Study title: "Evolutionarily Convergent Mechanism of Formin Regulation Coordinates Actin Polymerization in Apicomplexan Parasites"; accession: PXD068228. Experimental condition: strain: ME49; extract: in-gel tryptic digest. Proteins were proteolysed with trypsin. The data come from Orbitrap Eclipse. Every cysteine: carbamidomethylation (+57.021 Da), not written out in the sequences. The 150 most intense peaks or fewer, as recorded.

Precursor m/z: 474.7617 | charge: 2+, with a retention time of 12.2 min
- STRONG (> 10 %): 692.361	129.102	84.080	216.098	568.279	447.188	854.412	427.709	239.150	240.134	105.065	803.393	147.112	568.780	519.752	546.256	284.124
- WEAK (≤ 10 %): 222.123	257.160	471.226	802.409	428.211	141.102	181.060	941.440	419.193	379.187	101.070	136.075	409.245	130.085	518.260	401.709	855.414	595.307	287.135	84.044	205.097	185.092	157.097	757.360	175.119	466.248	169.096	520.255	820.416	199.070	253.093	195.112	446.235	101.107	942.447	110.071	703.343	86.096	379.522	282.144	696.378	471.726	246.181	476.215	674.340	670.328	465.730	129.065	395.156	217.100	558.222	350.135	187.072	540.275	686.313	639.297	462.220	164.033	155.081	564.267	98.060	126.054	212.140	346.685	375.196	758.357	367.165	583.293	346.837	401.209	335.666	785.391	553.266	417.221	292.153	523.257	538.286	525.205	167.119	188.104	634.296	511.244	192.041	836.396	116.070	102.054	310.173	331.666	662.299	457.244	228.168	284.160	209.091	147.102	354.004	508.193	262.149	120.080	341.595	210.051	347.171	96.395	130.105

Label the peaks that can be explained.
m/z 84.044: Imm-E-H2O
m/z 84.080: Imm-K-NH3
m/z 101.070: Imm-Q
m/z 101.107: a1
m/z 102.054: Imm-E
m/z 129.102: y1-H2O
m/z 130.085: y1-NH3
m/z 130.105: y1-H2O isotope
m/z 136.075: Imm-Y
m/z 147.112: y1
m/z 228.168: y2-H2O
m/z 239.150: b2-H2O
m/z 240.134: b2-NH3
m/z 246.181: y2
m/z 257.160: b2
m/z 284.124: int PGE
m/z 346.685: y6++
m/z 350.135: int GEY
m/z 401.709: b7++
m/z 409.245: y3
m/z 447.188: int PGEY
m/z 466.248: precursor-NH3++
m/z 538.286: y4
m/z 540.275: b5
m/z 546.256: int PGEYV
m/z 595.307: y5
m/z 686.313: b6-NH3
m/z 692.361: y6
m/z 703.343: b6
m/z 785.391: b7-NH3
m/z 802.409: b7
m/z 803.393: y7-NH3
m/z 820.416: y7

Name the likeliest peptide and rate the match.
KQPGEYVK [0.99]

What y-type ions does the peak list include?
y1, y2, y3, y4, y5, y6 and y7.

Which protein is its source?
dihydrolipoyllysine-residue succinyltransferase (TGME49_219550, A0A125YJF1), residues 115 to 122.